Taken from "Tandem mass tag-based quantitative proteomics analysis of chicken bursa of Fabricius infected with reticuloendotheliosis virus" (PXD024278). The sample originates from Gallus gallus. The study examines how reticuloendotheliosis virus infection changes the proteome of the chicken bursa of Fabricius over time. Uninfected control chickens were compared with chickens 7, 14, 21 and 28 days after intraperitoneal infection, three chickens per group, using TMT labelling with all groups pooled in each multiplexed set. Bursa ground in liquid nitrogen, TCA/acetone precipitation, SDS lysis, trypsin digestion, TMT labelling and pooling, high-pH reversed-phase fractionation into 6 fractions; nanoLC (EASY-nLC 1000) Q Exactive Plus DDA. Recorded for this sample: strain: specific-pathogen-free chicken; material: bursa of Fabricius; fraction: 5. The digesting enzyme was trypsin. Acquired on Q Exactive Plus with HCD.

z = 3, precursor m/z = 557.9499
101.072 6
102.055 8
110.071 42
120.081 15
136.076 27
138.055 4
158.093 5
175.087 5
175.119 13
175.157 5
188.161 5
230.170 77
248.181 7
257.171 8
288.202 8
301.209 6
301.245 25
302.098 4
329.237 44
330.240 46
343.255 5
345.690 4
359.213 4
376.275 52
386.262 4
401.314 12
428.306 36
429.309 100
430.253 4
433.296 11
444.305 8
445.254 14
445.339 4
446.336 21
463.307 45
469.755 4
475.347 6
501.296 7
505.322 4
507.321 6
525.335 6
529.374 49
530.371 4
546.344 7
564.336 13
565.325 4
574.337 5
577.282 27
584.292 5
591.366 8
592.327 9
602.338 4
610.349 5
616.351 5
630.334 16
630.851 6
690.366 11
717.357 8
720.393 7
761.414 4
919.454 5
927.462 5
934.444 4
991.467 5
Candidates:
1) [TMT6plex]-AM[Oxidation]ELADDAM[Oxidation]SK[TMT6plex] (0.99)
Mods: a TMT 6/10/11-plex tag on the N-terminus, oxidation on M2, oxidation on M9 and a TMT 6/10/11-plex tag on K11 | Molecular formula: C63[13C]8H120N14[15N]2O25S2 | Precursor error: +1.1 ppm | Matched intensity: 28% | Bonds covered: 8 of 10 | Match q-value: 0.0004 | Source protein: DNA mismatch repair protein Msh6 (MSH6, E1BYJ2) | Protein's organism: Gallus gallus | Precursor neutral mass: 1670.828 Da
Peak labels:
376.28: y1
463.31: y2
610.35: y3
301.21: b1
577.28: b3
690.37: b4
761.41: b5
991.47: b7
546.34: y3-CH4SO
592.33: y3-H2O
927.46: b7-CH4SO
102.06: immonium E
230.17: tag ion